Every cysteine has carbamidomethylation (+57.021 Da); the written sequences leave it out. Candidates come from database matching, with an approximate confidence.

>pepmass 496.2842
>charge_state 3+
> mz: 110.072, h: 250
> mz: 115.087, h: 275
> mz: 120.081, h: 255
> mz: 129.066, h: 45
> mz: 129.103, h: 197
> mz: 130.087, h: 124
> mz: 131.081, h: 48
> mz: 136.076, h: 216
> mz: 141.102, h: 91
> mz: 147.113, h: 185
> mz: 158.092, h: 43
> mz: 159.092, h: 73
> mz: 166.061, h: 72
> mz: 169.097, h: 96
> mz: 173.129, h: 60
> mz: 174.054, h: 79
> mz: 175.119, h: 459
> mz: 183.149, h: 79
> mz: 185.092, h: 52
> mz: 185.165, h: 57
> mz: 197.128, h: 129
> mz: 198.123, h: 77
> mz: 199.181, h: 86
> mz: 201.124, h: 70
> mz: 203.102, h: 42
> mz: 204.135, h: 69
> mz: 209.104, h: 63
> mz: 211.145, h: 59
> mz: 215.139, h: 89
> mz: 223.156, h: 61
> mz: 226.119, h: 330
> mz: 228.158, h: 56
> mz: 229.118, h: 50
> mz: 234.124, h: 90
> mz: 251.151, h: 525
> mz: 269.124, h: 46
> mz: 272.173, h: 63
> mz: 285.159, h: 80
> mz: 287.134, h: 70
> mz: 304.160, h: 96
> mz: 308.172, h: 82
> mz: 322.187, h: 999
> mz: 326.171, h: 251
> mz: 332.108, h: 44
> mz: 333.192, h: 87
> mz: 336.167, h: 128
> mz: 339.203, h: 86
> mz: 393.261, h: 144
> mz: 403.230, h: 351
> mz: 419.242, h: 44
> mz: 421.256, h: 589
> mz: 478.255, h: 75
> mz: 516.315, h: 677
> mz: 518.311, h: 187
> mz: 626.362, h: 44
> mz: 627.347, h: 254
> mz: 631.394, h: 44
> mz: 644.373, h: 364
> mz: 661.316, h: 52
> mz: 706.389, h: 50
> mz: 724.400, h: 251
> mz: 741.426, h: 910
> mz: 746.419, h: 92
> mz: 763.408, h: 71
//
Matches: {"LHAVPLDPQLVER": "50%", "LHAVPIDPQLVER": "50%"}
The sequence fits with Ile and with Leu.
Observed mass: 1485.831 Da
Peaks accounted for, assuming the first:
175.119: y1
304.160: y2
403.230: y3
516.315: y4
644.373: y5
741.426: y6
251.151: b2
322.187: b3
421.256: b4
518.311: b5
631.394: b6
746.419: b7
158.092: y1-NH3
287.134: y2-NH3
626.362: y5-H2O
627.347: y5-NH3
724.400: y6-NH3
223.156: a2
393.261: a4
183.149: int(PL-CO)
197.128: int(VP)
198.123: int(PQ-CO)
201.124: int(LD-CO)
209.104: int(HA)
211.145: int(PL)
226.119: int(PQ)
229.118: int(LD)
308.172: int(HAV)
326.171: int(PLD)
339.203: int(PQL)
110.072: imm(H)

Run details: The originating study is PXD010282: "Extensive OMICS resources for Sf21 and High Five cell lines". The study's record names Spodoptera frugiperda and Trichoplusia ni. Conditions of this sample: strain: Sf21; material: cells; extract: tryptic peptides, high pH reversed-phase prefractionated; method: MaxQuant Andromeda peak list, HCD FTMS. Cleaved with trypsin. Multiply charged fragments may be listed at their singly charged m/z, since the data were charge-deconvoluted.